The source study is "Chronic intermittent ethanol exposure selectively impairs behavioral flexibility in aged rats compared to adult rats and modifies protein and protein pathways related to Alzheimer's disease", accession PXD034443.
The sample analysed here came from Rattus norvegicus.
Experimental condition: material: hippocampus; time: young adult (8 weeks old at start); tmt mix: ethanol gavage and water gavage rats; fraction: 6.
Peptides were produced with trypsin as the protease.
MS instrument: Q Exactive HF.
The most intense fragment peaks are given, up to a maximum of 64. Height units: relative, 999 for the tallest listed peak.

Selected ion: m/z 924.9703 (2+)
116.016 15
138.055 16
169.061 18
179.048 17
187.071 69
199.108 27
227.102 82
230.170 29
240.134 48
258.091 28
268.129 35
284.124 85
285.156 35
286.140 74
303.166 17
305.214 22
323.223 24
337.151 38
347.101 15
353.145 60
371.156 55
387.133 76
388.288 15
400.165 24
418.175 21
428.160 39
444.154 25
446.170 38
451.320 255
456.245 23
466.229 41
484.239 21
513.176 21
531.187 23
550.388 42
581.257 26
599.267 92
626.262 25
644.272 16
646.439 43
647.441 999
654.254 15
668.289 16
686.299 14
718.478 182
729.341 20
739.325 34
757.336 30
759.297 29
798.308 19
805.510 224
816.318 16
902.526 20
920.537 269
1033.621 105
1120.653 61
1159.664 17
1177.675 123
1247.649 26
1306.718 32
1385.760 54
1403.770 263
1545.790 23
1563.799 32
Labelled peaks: 169.061: b2-H2O, 187.071: b2, 199.108: internal PE-CO, 227.102: internal PE, 258.091: internal C(+57.02)P, 268.129: b3-H2O, 284.124: internal PEG, 286.140: b3, 305.214: whole tag, 371.156: internal PEGS, 387.133: internal C(+57.02)PE, 418.175: a4, 428.160: b4-H2O, 444.154: internal C(+57.02)PEG, 446.170: b4, 451.320: y1, 484.239: internal PEGSI, 550.388: y2, 599.267: internal PEGSID, 647.441: y3, 654.254: b6-H2O, 718.478: y4, 798.308: b8-H2O, 805.510: y5, 816.318: b8, 902.526: y6-H2O, 920.537: y6, 1033.621: y7, 1120.653: y8, 1159.664: y9-H2O, 1177.675: y9, 1306.718: y10, 1385.760: y11-H2O, 1403.770: y11, 1545.790: y12-H2O, 1563.799: y12
Proposed peptide: EGVC(+57.02)PEGSIDSAPVK(+304.21)
Posterior probability: 99%
Chemical formula: C72[13C]7H130N18[15N]2O28S; Mass error: +0.0 ppm; Explained intensity: 83%; Bonds covered: 13 of 14; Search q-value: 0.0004; Neutral mass: 1847.926 Da; Residues the ladder does not order: E1-G2